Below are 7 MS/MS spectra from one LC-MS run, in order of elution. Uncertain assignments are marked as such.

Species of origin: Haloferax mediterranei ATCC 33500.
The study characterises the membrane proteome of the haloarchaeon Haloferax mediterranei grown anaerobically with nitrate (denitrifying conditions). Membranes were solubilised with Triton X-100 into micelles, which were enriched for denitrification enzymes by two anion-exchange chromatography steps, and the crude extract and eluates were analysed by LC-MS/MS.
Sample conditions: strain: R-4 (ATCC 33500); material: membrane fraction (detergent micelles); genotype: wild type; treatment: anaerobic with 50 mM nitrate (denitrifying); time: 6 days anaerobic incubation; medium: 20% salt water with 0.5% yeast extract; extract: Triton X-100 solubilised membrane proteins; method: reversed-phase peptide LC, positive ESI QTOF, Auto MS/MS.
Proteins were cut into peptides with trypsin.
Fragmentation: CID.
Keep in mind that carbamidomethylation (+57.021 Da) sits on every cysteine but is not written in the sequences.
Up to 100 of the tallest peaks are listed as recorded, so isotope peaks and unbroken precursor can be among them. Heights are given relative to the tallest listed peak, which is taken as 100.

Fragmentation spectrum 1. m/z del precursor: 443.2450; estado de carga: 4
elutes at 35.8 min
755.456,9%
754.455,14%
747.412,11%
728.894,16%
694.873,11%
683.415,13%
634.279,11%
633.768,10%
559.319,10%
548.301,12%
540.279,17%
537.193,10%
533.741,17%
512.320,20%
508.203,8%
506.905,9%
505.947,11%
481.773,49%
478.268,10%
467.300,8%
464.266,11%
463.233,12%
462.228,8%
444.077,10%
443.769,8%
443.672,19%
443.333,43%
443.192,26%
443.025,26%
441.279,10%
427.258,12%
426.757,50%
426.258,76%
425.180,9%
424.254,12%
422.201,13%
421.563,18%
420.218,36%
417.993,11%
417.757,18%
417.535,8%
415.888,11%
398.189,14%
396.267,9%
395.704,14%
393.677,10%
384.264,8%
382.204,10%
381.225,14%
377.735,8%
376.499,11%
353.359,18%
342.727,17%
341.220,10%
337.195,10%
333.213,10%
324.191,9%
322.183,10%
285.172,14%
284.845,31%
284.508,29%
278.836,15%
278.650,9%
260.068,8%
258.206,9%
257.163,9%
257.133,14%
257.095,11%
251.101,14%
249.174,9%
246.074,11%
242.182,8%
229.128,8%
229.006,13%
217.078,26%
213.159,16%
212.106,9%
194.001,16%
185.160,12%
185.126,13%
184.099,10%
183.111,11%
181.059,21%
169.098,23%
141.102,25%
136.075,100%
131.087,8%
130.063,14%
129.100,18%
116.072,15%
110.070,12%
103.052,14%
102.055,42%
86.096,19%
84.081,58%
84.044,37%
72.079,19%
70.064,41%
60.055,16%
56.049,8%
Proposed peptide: LVK(carb)GAYDEPASIAHKK
Confidence: 65%
Could also be: (carb)-LVKGAYDEPASIAHKK 20%
Positional isomers that this scan does not fully resolve.
Protein: proline dehydrogenase (yusM, I3R1E5)
Fragment assignments for the leading candidate:
Imm-P: 70.064
Imm-V: 72.079
Imm-E-H2O: 84.044
Imm-K-NH3: 84.081
Imm-L/I: 86.096
Imm-E: 102.055
Imm-H: 110.070
y1-H2O: 129.100
Imm-Y: 136.075
b2: 213.159
y8^3+: 284.508
y8^3+ M+1: 284.845
y6-H2O^2+: 333.213
internal AHK: 337.195
y7^2+: 377.735
b3: 384.264
b7^2+: 395.704
y11^3+: 420.218
b4-NH3: 424.254
y8^2+: 426.258
y8^2+ M+1: 426.757
y8^2+ M+2: 427.258
b4: 441.279
y9-H2O^2+: 481.773
b5: 512.320
y10^2+: 548.301
y6: 683.415
y7: 754.455
y7 M+1: 755.456

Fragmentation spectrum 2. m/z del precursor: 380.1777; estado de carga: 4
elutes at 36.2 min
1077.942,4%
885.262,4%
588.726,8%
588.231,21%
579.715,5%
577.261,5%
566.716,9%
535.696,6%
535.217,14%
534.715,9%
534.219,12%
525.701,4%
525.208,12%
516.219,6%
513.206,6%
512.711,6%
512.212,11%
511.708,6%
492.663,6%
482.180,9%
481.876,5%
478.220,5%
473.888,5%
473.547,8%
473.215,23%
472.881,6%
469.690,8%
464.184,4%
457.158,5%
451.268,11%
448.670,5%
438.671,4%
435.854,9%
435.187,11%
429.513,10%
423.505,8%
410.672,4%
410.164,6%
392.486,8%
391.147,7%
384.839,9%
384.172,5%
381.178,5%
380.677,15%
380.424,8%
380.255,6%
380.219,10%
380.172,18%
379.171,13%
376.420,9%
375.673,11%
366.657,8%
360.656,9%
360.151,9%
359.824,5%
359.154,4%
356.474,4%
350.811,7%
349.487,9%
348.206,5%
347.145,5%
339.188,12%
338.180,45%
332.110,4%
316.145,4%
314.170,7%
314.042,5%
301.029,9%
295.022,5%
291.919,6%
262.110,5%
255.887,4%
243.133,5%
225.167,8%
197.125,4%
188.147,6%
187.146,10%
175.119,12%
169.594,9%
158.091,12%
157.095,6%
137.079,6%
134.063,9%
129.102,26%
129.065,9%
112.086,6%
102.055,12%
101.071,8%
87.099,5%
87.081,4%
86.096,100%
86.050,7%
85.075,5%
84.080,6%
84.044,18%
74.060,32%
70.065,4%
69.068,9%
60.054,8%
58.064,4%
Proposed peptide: TLKPDEDTEIYR + a potassium ion in place of a proton (+37.956 Da) (site open)
Confidence: 90%
Protein: NADH dehydrogenase, subunit CD (Ubiquinone) (nuoCD, I3R386)
Fragment assignments:
Imm-P: 70.065
a1: 74.060
Imm-E-H2O: 84.044
Imm-K-NH3: 84.080
Imm-L/I: 86.096
Imm-L/I M+1: 87.099
Imm-E: 102.055
Imm-R-NH3: 112.086
y1-NH3: 158.091
y2^2+: 169.594
y1: 175.119
a2: 187.146
b2-H2O: 197.125
y2: 338.180
precursor-H2O^4+: 375.673
b7-H2O^2+: 410.164
y10^3+: 435.187
y3: 451.268
b8^2+: 469.690
y11^3+: 472.881
b9-H2O^2+: 525.208
b9-NH3^2+: 525.701
b9^2+: 534.219
y9-NH3^2+: 579.715
y9^2+: 588.231

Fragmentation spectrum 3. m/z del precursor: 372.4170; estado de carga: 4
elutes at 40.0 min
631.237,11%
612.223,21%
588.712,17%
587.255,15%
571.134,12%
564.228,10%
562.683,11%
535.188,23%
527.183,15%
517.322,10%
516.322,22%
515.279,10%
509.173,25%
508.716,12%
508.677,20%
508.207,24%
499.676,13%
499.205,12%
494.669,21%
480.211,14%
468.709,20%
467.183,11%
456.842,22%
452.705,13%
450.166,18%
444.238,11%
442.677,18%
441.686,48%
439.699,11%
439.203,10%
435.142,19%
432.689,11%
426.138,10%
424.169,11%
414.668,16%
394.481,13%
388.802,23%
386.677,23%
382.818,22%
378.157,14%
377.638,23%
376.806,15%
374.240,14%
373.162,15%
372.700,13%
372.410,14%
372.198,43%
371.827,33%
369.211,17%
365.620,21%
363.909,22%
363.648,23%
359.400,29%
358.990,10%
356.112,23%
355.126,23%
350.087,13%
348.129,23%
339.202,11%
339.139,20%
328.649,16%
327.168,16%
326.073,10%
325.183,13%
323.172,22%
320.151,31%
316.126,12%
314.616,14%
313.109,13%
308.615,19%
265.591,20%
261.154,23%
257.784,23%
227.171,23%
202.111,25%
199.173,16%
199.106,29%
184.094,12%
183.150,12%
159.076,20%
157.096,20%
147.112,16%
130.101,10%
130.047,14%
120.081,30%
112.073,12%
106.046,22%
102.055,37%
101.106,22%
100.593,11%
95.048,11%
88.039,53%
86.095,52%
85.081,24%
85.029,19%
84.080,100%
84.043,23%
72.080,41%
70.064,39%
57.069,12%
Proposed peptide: KVDEDEDFPLNK, carrying a calcium ion in place of two protons (+37.947 Da) at an undetermined site
Confidence: 25%
Fragment assignments:
Imm-P: 70.064
Imm-V: 72.080
Imm-E-H2O: 84.043
Imm-K-NH3: 84.080
Imm-L/I: 86.095
Imm-D: 88.039
a1: 101.106
Imm-E: 102.055
Imm-F: 120.081
y1: 147.112
y2: 261.154
b5^2+: 313.109
b3-H2O: 325.183
precursor^4+: 372.410
y3: 374.240
b6^2+: 377.638
b7-H2O^2+: 426.138
b7^2+: 435.142
y8-H2O^2+: 499.205
b8-H2O^2+: 499.676
y8^2+: 508.207
b8^2+: 508.677

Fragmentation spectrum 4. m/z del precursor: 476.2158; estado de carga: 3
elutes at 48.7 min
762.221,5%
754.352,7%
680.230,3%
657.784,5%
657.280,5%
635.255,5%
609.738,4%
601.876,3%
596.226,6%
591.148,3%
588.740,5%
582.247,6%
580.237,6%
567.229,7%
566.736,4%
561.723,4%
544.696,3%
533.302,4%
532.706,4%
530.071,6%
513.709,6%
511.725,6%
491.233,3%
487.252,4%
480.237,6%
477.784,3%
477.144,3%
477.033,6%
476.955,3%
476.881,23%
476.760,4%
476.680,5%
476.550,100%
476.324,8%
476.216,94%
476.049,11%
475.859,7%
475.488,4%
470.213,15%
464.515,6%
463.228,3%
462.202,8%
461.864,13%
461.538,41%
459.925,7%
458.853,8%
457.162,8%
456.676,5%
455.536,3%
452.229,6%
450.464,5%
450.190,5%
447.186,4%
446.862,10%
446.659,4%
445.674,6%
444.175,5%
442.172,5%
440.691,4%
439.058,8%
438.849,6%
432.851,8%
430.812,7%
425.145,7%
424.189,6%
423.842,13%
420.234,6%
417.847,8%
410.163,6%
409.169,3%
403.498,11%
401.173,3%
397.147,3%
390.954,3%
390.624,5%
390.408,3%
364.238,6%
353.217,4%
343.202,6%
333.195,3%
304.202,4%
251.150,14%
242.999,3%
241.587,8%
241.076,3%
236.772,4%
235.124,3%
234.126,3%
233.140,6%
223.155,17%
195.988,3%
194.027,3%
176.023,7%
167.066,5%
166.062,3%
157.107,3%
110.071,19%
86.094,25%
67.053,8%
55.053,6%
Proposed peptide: no peptide assigned

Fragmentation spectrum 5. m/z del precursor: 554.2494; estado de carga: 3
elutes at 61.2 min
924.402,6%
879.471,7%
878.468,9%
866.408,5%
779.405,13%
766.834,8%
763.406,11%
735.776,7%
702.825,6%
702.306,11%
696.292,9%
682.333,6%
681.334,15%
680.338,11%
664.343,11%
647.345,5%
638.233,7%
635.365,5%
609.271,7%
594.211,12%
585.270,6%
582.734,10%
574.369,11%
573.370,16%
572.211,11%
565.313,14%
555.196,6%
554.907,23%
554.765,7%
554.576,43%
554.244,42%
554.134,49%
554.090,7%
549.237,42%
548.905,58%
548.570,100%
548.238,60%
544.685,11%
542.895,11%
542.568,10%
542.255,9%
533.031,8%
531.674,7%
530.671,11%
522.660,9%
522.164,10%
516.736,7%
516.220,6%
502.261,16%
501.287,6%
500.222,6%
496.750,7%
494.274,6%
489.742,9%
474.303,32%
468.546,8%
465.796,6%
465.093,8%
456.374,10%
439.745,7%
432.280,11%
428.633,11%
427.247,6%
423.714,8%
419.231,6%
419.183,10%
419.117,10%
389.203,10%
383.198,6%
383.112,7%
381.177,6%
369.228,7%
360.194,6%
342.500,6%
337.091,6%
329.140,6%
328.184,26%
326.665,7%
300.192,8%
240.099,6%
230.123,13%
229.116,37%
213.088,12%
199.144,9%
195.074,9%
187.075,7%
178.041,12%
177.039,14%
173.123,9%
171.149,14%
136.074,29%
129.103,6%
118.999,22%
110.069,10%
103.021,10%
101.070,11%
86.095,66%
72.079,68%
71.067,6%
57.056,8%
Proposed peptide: QEADADADAYVSLVR + a potassium ion in place of a proton (+37.956 Da) (site open)
Confidence: 30%
Fragment assignments:
Imm-V: 72.079
Imm-L/I: 86.095
a1: 101.070
Imm-Y: 136.074
b2-H2O: 240.099
b3: 329.140
y4: 474.303
precursor-H2O^3+: 548.238
precursor-NH3^3+: 548.570
precursor-NH3^3+ M+1: 548.905
precursor-NH3^3+ M+2: 549.237
precursor^3+: 554.244
precursor^3+ M+1: 554.576
precursor^3+ M+2: 554.907
y5: 573.370
y5 M+1: 574.369
y11^2+: 609.271
y13^2+: 702.306
y14^2+: 766.834

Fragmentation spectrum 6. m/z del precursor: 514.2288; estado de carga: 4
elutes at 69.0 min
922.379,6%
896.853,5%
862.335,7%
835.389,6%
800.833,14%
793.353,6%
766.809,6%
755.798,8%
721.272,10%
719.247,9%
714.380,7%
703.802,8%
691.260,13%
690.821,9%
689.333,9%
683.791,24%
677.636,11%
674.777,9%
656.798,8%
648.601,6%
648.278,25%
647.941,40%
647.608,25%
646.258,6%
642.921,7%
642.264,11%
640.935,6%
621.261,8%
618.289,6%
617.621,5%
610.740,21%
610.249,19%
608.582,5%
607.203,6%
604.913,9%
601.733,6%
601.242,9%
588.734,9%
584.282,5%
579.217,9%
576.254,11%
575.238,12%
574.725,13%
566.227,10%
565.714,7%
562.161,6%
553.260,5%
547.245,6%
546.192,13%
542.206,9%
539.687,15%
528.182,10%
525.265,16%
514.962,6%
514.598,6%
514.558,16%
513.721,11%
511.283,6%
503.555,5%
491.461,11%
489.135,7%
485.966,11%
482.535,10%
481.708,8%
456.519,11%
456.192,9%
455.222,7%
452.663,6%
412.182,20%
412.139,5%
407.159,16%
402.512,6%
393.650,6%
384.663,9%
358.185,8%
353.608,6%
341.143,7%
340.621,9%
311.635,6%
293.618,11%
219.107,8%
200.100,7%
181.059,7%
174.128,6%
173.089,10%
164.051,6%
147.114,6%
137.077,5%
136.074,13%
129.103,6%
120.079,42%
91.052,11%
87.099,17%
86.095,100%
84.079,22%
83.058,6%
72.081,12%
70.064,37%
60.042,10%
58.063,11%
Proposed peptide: IPDGAAYFATGGFDSEQAAK and a potassium ion in place of a proton (+37.956 Da), position not fixed by the fragments
Confidence: 40%
Fragment assignments:
Imm-P: 70.064
Imm-K-NH3: 84.079
Imm-L/I: 86.095
Imm-L/I M+1: 87.099
Imm-F: 120.079
y1-H2O: 129.103
Imm-Y: 136.074
y1: 147.114
internal GAA: 200.100
internal PDGA: 341.143
y7^2+: 393.650
internal PDGAA: 412.182
b6: 525.265
y11-NH3^2+: 566.227
y11^2+: 574.725
y12-H2O^2+: 601.242
y12-NH3^2+: 601.733
y12^2+: 610.249
y13-H2O^2+: 674.777
y13^2+: 683.791
y15^2+: 800.833
b8: 835.389
y18^2+: 922.379

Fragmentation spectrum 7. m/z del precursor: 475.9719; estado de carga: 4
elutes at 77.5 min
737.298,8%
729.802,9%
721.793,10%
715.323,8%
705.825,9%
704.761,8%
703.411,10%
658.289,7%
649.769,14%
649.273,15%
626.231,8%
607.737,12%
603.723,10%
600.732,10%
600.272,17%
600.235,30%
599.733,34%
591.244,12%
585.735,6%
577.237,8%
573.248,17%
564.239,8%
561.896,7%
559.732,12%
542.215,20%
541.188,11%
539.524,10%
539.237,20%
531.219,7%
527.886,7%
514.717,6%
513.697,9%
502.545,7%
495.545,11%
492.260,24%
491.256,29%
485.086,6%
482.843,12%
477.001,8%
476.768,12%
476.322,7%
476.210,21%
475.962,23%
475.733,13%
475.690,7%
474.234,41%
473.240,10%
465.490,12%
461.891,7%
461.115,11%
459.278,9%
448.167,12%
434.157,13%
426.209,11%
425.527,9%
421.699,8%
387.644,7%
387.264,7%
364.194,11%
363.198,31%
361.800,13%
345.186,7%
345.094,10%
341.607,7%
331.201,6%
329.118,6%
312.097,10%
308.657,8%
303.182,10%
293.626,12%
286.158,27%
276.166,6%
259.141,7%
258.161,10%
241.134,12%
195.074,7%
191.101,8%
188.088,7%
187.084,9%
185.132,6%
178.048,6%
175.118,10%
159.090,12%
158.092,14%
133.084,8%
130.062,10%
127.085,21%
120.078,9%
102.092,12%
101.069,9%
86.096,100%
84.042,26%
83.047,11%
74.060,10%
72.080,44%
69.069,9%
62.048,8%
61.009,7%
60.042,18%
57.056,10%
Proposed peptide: VWIDELSSDDVIQSTR with a calcium ion in place of two protons (+37.947 Da) (unlocalised)
Confidence: 90%
Fragment assignments:
Imm-V: 72.080
Imm-T: 74.060
Imm-L/I: 86.096
y1-NH3: 158.092
Imm-W: 159.090
y1: 175.118
a2: 258.161
y2-NH3: 259.141
y2: 276.166
b2: 286.158
y3-H2O: 345.186
y3: 363.198
y4-H2O: 473.240
y4-NH3: 474.234
y4: 491.256
y10-H2O^2+: 564.239
y10^2+: 573.248
y6: 703.411